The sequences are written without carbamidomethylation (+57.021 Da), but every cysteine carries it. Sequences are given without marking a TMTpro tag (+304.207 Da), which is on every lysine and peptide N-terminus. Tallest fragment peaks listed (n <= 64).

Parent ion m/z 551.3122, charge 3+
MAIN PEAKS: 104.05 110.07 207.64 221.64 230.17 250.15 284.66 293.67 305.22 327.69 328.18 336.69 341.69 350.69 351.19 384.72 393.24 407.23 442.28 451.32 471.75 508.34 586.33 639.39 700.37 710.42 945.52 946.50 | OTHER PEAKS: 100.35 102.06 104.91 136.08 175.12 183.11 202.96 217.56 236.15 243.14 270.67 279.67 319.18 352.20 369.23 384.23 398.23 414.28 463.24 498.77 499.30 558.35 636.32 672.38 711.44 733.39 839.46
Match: HGSNLEAMGK
Match probability: 0.99
Mods: only the fixed ones; Intensity explained: 69%; Cleavages seen: 9 of 9; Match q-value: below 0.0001; Order taken from the database: none
Identified fragments:
- 451.32: y1
- 508.34: y2
- 639.39: y3
- 710.42: y4
- 839.46: y5
- 442.28: b1
- 221.64: b1++
- 499.30: b2
- 250.15: b2++
- 586.33: b3
- 293.67: b3++
- 700.37: b4
- 350.69: b4++
- 407.23: b5++
- 471.75: b6++
- 284.66: b3-H2O++
- 341.69: b4-H2O++
- 398.23: b5-H2O++
- 463.24: b6-NH3++
- 414.28: a1
- 672.38: a4
- 243.14: internal LE
- 102.06: imm E
- 104.05: imm M
- 110.07: imm H
- 305.22: cleaved tag

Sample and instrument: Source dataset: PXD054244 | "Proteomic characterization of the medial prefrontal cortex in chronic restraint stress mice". The sample was sourced from Mus musculus. Experimental condition: material: medial prefrontal cortex. The digest was prepared with trypsin. Data were collected on Orbitrap Fusion Lumos.